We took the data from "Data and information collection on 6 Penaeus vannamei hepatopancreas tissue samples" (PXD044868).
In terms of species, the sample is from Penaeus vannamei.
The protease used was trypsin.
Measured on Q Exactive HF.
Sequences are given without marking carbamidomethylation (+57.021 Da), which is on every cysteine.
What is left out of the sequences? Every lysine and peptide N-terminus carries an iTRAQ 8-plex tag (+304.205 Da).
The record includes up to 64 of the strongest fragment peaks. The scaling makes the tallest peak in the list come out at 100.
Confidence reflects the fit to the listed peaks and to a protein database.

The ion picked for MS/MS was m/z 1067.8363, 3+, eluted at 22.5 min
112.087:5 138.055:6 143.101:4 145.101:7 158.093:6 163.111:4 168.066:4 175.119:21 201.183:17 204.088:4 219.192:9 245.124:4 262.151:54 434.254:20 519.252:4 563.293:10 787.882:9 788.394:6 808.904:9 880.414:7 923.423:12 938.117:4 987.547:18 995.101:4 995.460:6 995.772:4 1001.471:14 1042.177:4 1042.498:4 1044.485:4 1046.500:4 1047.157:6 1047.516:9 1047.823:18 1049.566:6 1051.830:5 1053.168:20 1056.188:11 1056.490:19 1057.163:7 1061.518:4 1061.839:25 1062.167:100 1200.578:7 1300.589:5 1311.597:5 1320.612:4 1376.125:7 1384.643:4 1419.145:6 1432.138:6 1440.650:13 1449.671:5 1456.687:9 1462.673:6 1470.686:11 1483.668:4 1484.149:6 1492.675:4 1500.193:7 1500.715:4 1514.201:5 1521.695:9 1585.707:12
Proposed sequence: no confident match
Observed mass: 3200.487 Da